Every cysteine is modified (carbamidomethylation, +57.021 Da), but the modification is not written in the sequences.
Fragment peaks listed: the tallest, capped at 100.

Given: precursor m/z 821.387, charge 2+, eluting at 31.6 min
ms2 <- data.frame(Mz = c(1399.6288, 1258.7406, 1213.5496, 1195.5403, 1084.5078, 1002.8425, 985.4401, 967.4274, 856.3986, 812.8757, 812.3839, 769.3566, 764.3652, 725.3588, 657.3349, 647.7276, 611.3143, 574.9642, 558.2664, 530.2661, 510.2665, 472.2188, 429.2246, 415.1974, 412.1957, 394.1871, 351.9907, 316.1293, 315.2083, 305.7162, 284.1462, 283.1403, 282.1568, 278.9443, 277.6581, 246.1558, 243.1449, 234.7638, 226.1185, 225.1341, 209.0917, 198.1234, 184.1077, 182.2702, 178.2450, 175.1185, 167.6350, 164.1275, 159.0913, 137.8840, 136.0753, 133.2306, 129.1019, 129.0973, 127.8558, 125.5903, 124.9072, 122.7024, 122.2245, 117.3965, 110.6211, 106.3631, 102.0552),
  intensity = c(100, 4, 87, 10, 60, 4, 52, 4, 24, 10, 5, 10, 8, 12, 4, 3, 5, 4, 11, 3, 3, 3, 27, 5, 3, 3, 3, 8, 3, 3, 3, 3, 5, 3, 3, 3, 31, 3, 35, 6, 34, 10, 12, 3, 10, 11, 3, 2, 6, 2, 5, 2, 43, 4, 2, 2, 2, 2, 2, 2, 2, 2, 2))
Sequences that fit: {"NKWEVEMNTTYAR": "99%"}
Formula: C71H108N20O23S | Explained intensity: 74% | Bonds covered: 11 of 12 | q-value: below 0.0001 | Residues the ladder does not order: T10-Y11
Identified fragments: 102.06 [imm. E] | 136.08 [imm. Y] | 159.09 [imm. W] | 175.12 [y1] | 225.13 [b2-H2O] | 226.12 [b2-NH3] | 243.14 [b2] | 246.16 [y2] | 316.13 [int WE] | 412.20 [b3-NH3] | 415.20 [int WEV] | 429.22 [b3] | 510.27 [y4] | 558.27 [b4] | 611.31 [y5] | 657.33 [b5] | 725.36 [y6] | 764.37 [y12++] | 769.36 [b6-NH3] | 812.38 [p-H2O++] | 812.88 [p-NH3++] | 856.40 [y7] | 967.43 [y8-H2O] | 985.44 [y8] | 1084.51 [y9] | 1195.54 [y10-H2O] | 1213.55 [y10] | 1399.63 [y11]

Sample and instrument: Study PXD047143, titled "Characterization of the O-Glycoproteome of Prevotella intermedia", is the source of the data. The sample material stems from Prevotella intermedia ATCC 25611 = DSM 20706. Recorded for this sample: strain: ATCC 25611. Digestion was done with trypsin. Instrument | Orbitrap Fusion Lumos.